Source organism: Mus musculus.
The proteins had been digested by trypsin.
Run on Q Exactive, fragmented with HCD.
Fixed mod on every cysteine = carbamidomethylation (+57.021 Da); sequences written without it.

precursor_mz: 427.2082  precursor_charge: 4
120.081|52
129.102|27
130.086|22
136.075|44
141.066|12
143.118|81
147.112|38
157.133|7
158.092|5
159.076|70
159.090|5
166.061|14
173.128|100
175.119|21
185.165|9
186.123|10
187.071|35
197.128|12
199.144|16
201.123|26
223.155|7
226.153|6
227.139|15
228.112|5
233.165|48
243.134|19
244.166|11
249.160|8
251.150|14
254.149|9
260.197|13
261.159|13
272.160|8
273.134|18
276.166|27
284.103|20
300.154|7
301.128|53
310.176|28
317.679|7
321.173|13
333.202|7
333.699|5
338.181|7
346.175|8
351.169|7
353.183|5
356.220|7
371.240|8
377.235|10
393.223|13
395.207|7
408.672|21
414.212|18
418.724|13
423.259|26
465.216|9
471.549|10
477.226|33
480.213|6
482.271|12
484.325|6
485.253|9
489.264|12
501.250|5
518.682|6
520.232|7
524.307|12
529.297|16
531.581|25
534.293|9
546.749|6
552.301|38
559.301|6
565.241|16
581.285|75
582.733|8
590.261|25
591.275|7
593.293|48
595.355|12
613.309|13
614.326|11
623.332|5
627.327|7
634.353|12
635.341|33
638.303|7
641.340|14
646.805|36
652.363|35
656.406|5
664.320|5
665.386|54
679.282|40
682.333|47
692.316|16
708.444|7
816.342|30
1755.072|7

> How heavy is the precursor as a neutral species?
(m/z − 1.00728) × 4 = 1704.804 Da.

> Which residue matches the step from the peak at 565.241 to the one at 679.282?
The interval measures 114.041 and matches asparagine (N), residue mass 114.043.

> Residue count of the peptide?
13 residues long.

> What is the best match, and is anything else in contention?
IYHLSYLHNCETR
Certainty: 0.99

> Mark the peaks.
y1 (175.119), y2 (276.166), y4 (565.241), y5 (679.282), y6 (816.342), y6++ (408.672), y7++ (465.216), y8++ (546.749), y9++ (590.261), y10++ (646.805), y11+++ (477.226), y12+++ (531.581), b3 (414.212), b5 (614.326), y1-NH3 (158.092), a2 (249.160), imm. Y (136.075)

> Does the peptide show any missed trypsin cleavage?
It has none.

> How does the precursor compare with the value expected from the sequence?
The expected m/z is 427.2083, making the error -0.3 ppm.

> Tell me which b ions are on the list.
b3 and b5.

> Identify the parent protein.
Rod cGMP-specific 3',5'-cyclic phosphodiesterase subunit beta (Pde6b, P23440), residues 222 to 234.